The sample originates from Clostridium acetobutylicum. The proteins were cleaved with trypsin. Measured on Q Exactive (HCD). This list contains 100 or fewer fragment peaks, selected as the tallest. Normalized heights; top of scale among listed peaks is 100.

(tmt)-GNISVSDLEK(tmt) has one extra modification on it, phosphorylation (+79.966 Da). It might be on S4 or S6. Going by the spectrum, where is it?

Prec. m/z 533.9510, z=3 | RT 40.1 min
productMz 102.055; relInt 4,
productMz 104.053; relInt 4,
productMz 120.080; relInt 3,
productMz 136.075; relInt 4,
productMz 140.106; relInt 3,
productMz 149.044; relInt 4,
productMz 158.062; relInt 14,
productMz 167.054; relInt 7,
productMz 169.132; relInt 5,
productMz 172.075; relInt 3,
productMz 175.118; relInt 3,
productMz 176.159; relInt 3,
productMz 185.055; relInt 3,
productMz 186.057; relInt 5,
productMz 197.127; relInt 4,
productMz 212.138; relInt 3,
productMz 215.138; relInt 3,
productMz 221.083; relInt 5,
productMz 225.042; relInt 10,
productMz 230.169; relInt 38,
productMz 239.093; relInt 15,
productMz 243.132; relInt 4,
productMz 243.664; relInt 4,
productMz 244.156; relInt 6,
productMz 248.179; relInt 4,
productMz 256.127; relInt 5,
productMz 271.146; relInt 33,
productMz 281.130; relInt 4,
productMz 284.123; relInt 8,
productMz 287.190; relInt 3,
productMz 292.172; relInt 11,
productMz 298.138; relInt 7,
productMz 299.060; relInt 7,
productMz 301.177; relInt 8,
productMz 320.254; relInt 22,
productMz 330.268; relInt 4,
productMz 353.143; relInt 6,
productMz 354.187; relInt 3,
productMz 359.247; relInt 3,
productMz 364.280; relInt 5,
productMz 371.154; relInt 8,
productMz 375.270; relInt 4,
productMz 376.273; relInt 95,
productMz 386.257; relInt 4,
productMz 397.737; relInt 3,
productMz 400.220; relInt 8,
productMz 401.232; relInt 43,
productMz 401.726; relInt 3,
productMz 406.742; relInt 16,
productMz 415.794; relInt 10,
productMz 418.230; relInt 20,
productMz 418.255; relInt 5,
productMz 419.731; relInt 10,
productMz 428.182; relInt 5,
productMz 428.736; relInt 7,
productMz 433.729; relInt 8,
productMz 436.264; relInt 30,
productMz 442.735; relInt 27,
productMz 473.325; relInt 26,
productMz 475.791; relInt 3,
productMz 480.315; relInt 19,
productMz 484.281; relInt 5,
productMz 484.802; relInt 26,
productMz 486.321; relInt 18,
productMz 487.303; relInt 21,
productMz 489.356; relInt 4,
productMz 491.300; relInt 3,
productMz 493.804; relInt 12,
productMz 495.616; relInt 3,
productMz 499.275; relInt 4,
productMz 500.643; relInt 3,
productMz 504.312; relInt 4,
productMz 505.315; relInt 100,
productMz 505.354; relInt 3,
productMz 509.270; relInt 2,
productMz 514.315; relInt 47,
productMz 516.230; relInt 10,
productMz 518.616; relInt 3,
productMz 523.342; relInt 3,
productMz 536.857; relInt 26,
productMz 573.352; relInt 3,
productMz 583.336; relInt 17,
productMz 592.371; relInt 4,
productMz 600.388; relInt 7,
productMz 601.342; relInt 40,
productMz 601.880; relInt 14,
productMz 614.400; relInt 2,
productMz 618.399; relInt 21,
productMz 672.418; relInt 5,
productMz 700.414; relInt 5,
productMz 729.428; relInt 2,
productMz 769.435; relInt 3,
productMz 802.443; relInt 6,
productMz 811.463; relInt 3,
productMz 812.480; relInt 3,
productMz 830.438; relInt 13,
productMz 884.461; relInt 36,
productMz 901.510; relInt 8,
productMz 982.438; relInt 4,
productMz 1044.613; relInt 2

The modification resides on S6; written in full, (tmt)-GNISVS(ph)DLEK(tmt). There is a fit between b4 at 601.342 and b5 at 700.414 and S6, and none between b4 at 601.342 and b5 at 700.414 and S4.

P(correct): 0.99
Fragment ions: 376.273 -> y1, 505.315 -> y2, 618.399 -> y3, 287.190 -> b1, 401.232 -> b2, 514.315 -> b3, 601.342 -> b4, 700.414 -> b5, 982.438 -> b7, 359.247 -> y1-17, 487.303 -> y2-18, 244.156 -> y2-18^2, 600.388 -> y3-18, 802.443 -> y5-98, 401.726 -> y5-98^2, 901.510 -> y6-98, 583.336 -> b4-18, 769.435 -> b6-98, 884.461 -> b7-98, 486.321 -> a3, 573.352 -> a4, 672.418 -> a5, 215.138 -> int(LE-28), 243.132 -> int(LE), 102.055 -> imm E, 230.169 -> tag ion